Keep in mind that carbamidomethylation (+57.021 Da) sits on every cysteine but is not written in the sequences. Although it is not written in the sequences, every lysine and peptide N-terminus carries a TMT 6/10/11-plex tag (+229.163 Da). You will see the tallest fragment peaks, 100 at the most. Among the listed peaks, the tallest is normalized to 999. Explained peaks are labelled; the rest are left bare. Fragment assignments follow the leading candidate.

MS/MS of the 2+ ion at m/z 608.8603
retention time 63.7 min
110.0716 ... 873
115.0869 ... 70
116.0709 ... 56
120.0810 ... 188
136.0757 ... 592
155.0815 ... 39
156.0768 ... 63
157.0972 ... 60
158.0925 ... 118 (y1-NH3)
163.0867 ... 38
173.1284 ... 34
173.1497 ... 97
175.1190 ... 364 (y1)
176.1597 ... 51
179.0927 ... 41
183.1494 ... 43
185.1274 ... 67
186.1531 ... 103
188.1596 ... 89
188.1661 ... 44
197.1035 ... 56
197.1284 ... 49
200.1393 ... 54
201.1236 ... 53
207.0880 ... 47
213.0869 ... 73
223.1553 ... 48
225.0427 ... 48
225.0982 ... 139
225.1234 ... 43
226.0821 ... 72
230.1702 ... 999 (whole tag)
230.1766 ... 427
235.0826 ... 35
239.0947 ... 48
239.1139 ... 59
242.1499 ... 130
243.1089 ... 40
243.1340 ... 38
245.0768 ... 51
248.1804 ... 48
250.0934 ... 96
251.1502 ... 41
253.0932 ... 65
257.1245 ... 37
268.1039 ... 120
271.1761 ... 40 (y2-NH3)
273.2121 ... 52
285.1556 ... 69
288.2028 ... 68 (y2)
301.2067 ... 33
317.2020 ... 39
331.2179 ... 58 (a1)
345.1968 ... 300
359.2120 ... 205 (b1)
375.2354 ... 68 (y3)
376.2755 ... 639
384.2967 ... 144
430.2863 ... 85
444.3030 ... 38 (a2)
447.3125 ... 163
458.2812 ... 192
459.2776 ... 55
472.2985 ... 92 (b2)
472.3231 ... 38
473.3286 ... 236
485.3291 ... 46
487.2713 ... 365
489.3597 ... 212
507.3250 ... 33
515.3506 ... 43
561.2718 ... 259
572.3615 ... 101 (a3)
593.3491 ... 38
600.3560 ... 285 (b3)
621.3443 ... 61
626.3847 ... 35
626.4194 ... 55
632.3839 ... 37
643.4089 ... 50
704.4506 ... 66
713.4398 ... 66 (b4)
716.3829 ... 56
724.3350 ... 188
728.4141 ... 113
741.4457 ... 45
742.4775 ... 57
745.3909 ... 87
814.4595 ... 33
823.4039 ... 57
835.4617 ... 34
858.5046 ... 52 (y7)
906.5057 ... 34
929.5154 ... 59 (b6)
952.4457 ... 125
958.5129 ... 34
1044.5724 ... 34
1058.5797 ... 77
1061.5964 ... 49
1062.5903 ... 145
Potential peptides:
- EIQLESLR 90%
Elemental formula: C50[13C]4H94N13[15N]O17 | Calculated monoisotopic mass: 1215.7026 Da | Explained intensity: 23% | Backbone bonds with an ion: 7 of 7 | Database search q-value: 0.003 | Organism: Homo sapiens | Order not shown by the fragments: none

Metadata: The material is from Homo sapiens. The sample: run type: fraction series; material: cells; fraction: 3. Digestion of the proteins employed trypsin. Instrument: Q Exactive HF (fragmentation by HCD).